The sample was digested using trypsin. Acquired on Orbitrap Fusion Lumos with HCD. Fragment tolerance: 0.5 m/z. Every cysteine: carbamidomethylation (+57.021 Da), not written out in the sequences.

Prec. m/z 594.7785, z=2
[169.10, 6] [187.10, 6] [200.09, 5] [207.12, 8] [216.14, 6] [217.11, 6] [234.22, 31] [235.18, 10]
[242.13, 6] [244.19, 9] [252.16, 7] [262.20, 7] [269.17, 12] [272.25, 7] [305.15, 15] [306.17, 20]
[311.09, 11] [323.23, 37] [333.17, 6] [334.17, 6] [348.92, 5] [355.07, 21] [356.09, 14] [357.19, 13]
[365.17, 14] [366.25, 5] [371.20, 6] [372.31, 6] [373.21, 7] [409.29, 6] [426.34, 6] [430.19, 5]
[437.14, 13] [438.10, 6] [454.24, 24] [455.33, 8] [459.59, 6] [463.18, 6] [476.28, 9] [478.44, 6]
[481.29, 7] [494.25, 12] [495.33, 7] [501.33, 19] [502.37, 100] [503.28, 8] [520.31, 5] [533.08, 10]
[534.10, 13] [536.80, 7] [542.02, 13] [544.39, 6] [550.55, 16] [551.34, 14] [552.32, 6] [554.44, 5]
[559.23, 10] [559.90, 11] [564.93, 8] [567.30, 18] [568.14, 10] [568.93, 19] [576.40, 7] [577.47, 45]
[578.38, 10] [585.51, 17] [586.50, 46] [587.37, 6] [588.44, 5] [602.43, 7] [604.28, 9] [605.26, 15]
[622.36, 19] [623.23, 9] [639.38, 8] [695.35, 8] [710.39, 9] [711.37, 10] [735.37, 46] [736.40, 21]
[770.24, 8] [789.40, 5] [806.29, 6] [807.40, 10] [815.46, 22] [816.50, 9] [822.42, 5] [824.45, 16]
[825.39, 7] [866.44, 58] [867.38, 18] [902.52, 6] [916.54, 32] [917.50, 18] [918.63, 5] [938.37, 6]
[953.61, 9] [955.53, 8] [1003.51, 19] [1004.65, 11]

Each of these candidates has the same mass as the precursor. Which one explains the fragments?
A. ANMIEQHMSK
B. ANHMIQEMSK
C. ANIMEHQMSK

Answer: B
The matched b and y ions number 10 for A, 16 for B and 10 for C.

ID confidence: 99%
What each peak is:
mz,ion
234.22,y2
365.17,y3
494.25,y4
622.36,y5
735.37,y6
866.44,y7
1003.51,y8
502.37,y8 2+
323.23,b3
454.24,b4
567.30,b5
695.35,b6
824.45,b7
955.53,b8
216.14,y2-H2O
476.28,y4-H2O
604.28,y5-H2O
169.10,b2-NH3
305.15,b3-H2O
306.17,b3-NH3
437.14,b4-NH3
807.40,b7-NH3
938.37,b8-NH3
426.34,a4
455.33,b4 13C
623.23,y5 13C
736.40,y6 13C
825.39,b7 13C
867.38,y7 13C
1004.65,y8 13C